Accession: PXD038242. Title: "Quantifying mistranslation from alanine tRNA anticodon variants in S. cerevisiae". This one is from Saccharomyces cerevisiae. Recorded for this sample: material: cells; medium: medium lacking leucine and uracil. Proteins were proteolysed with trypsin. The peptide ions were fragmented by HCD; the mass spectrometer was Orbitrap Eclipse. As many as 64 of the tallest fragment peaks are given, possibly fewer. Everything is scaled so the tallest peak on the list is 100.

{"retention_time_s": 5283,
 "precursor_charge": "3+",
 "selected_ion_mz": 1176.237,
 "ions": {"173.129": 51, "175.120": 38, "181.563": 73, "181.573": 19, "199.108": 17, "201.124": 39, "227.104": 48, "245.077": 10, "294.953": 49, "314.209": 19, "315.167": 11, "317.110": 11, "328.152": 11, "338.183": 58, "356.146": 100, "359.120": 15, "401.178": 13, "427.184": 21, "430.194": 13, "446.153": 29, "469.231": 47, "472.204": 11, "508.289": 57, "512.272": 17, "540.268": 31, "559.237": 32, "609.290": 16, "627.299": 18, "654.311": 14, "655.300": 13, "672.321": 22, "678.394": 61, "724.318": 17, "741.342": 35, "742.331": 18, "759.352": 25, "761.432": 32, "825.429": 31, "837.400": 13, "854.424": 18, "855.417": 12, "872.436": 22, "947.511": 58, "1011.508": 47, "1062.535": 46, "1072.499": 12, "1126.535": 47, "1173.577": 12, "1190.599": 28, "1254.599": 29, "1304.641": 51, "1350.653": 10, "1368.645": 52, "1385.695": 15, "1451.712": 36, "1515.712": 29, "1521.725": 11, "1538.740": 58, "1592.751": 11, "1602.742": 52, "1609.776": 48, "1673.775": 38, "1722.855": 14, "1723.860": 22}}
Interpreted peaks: 173.129 -> a2; 175.120 -> y1; 199.108 -> int(PE-CO); 201.124 -> b2; 227.104 -> int(PE); 245.077 -> int(DE); 314.209 -> b3; 315.167 -> int(LSN); 317.110 -> int(SND); 338.183 -> y2; 356.146 -> int(PEE); 359.120 -> int(NDE); 401.178 -> int(NSQA); 427.184 -> int(APEE); 430.194 -> int(LSND); 446.153 -> int(SNDE); 469.231 -> int(PEEL); 472.204 -> int(NDEI); 508.289 -> y3; 540.268 -> int(PEELA); 627.299 -> int(PEELAS); 678.394 -> y4; 741.342 -> b7-H2O; 742.331 -> b7-NH3; 759.352 -> b7; 761.432 -> y5-CH4SO; 825.429 -> y5; 837.400 -> y12(2+); 854.424 -> b8-H2O; 855.417 -> b8-NH3; 872.436 -> b8; 947.511 -> y6-CH4SO; 1011.508 -> y6; 1062.535 -> y7-CH4SO; 1126.535 -> y7; 1190.599 -> y8-CH4SO; 1254.599 -> y8; 1304.641 -> y9-CH4SO; 1368.645 -> y9; 1385.695 -> b13; 1451.712 -> y10-CH4SO; 1515.712 -> y10; 1538.740 -> y11-CH4SO; 1602.742 -> y11; 1609.776 -> y12-CH4SO; 1673.775 -> y12; 1722.855 -> y13-CH4SO; 1723.860 -> y13-CH4SO 13C
Peptide call: SILSNDEILNSQAPEELASFNQDWM[+15.9949]K[+42.0106]K[+42.0106]YR - 0.90
Monoisotopic mass: 3525.6722 Da
Matched intensity: 82%
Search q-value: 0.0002
Taxon: Saccharomyces cerevisiae
Neutral mass: 3525.689 Da
Stretches of unproven order: S1-I2, S4-E7, L9-A13, P14-L17